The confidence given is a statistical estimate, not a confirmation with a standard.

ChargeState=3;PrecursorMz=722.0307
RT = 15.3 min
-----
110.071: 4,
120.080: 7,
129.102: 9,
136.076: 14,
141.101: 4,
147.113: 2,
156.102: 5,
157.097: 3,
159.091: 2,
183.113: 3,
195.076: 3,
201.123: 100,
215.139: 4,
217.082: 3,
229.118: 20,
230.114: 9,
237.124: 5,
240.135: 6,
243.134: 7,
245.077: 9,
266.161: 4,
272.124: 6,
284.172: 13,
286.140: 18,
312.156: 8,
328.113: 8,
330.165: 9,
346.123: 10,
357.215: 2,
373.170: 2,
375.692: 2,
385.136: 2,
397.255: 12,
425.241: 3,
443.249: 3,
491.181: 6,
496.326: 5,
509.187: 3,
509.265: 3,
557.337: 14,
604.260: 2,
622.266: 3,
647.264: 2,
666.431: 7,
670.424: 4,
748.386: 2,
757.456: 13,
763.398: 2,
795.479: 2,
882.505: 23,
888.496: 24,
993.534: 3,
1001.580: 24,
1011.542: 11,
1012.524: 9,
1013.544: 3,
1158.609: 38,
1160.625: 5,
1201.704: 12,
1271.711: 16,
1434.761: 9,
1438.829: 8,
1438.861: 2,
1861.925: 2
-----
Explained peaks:
147.113,y1+ +K
284.172,y2+ +H
397.255,y3+ +L
496.326,y4+ +V
666.431,y6+ +GL
795.479,y7+ +E
882.505,y8+ +S
1011.542,y9+ +E
1158.609,y10+ +F
1271.711,y11+ +L
1434.761,y12+ +Y
229.118,b2+ +DI
286.140,b3+ +G
129.102,y1-H2O+
266.161,y2-H2O+
993.534,y9-H2O+
1861.925,y16-NH3+
201.123,a2+
157.097,internal GV
217.082,internal ES
245.077,internal DE
272.124,internal GVD
328.113,internal DET-H2O
346.123,internal DET
509.187,internal DETY
110.071,imm. H
120.080,imm. F
136.076,imm. Y
Plausible peptides:
#1 DIGVDETYLFESEGLVLHK (high)
PTMs: none
Molecular formula: C98H150N22O33
Theoretical neutral mass: 2163.0736 Da
Mass error: -1.5 ppm
Intensity explained: 62%

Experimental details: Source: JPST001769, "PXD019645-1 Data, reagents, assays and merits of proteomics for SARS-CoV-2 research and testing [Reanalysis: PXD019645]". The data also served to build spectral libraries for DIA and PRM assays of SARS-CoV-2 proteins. Proteins were cut into peptides with trypsin. The instrument used was Orbitrap Fusion Lumos.